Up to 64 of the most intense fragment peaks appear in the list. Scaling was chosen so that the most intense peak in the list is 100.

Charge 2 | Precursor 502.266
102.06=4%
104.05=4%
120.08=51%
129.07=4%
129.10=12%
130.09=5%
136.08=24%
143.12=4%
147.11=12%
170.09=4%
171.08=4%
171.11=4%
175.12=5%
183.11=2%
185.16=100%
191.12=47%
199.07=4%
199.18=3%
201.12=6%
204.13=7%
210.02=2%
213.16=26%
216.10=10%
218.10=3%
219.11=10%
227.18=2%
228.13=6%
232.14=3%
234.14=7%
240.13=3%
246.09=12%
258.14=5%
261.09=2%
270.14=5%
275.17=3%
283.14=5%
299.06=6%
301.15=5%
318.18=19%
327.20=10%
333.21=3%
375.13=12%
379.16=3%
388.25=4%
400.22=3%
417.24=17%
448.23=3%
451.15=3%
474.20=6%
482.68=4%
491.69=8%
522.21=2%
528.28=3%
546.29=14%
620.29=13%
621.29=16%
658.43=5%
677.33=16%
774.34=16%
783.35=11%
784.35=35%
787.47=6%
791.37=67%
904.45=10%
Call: VINMEVNGK
Conf.: 99%
PTMs: none
Formula: C42H74N12O14S
Intensity explained: 53%
Bonds covered: 8 of 8
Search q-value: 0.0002
Protein match: Tr-type G domain-containing protein (AXG93_3661s1100, A0A176VMC3)
Protein positions: 479-487
Organism: Marchantia polymorpha
Neutral mass: 1002.517 Da
Order not fixed by the main ion series: none
Explained peaks: E immonium at 102.06; M immonium at 104.05; y1-H2O at 129.10; y1-NH3 at 130.09; y1 at 147.11; a2 at 185.16; y2 at 204.13; b2 at 213.16; internal NM-CO at 218.10; internal IN at 228.13; internal NM at 246.09; internal ME at 261.09; y3-NH3 at 301.15; y3 at 318.18; b3 at 327.20; internal NME at 375.13; y4-NH3 at 400.22; y4 at 417.24; y5-H2O at 528.28; y5 at 546.29; y6 at 677.33; y7-NH3 at 774.34; y7 at 791.37; y8 at 904.45

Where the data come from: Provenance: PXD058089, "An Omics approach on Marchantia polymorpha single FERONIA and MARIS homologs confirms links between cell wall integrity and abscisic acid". Sample: Marchantia polymorpha. Conditions of this sample: run type: fraction series; material: thallus with rhizoids; pooled conditions: Tak-1, Tak-2, Mpfer-1, Mpmri-1; extract: strong cation exchange fractionation; fraction: SCX fraction 5. enzyme=trypsin. The instrument in this experiment was Q Exactive Plus; ions were fragmented by HCD.